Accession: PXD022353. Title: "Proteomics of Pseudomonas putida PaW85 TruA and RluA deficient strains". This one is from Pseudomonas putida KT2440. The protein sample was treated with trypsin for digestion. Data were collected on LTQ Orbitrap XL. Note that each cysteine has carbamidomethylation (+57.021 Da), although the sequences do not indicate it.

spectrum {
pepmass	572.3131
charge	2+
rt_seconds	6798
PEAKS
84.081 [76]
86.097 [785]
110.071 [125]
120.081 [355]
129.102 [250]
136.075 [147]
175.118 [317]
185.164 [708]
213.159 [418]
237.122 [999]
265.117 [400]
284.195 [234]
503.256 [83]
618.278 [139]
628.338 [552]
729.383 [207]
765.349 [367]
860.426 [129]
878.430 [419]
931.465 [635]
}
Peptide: LVAMTPAGLDR (0.99)
Modifications: none
Molecular formula: C49H86N14O15S
Monoisotopic mass: 1142.6118 Da
Precursor error: -0.1 ppm
Taxon: Pseudomonas putida
Order not fixed by the main ion series: L1-V2, P6-D10
Peak assignments: 175.118 is y1, 628.338 is y6, 729.383 is y7, 860.426 is y8, 931.465 is y9, 213.159 is b2, 284.195 is b3, 185.164 is a2, 86.097 is L/I immonium